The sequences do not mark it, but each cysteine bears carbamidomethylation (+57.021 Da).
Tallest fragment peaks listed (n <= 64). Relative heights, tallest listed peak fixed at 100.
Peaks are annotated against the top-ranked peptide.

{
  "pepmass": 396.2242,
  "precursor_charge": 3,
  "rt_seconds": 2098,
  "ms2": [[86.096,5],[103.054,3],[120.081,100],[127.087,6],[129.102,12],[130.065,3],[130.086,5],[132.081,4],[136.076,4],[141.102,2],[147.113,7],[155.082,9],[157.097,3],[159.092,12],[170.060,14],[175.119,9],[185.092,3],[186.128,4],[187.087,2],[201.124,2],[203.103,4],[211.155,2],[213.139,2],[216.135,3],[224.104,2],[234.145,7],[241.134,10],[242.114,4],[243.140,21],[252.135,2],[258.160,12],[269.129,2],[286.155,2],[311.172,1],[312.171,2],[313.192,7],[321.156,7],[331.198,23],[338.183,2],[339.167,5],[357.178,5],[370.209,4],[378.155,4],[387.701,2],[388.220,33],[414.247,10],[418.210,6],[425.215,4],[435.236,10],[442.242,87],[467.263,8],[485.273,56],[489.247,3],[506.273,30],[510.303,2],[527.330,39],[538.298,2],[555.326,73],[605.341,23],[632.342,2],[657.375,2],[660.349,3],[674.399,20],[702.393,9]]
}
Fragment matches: 86.096 (immonium L/I), 120.081 (b2-NH3++), 127.087 (int PG-CO), 129.102 (y1-H2O), 130.086 (y1-NH3), 147.113 (y1), 155.082 (int PG), 157.097 (y3-H2O++), 185.092 (int PS), 216.135 (y2-H2O), 224.104 (int GPS-H2O), 234.145 (y2), 242.114 (int GPS), 243.140 (y5++), 252.135 (int PGP), 331.198 (y3), 339.167 (int PGPS), 370.209 (y4-H2O), 388.220 (y4), 414.247 (a4), 425.215 (b4-NH3), 442.242 (b4), 467.263 (y5-H2O), 485.273 (y5), 527.330 (a5), 538.298 (b5-NH3), 555.326 (b5), 632.342 (y6), 674.399 (a6), 702.393 (b6)
Suggested sequence: RVGELFPGPSK
Confidence in the match: 99%
Modifications: none; Calculated monoisotopic mass: 1185.6506 Da; Intensity explained: 74%; Backbone bonds with an ion: 7 of 10; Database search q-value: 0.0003; Source protein: Magnesium-protoporphyrin IX methyltransferase C-terminal domain-containing protein (KIW84_071032, A0A9D4VH96); Location: 265-275; Residues the ladder does not order: R1-E4

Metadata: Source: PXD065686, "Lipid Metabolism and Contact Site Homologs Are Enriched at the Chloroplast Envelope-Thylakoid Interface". Biological source: Lathyrus oleraceus. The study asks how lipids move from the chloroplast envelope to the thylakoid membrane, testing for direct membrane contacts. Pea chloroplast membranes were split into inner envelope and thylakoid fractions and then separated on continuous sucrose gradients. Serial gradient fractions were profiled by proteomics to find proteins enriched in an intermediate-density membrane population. Recorded for this sample: material: chloroplast membrane fraction; extract: sucrose gradient membrane fraction, in-gel tryptic digest. The protein sample was treated with trypsin for digestion. Spectrometer: Orbitrap Eclipse.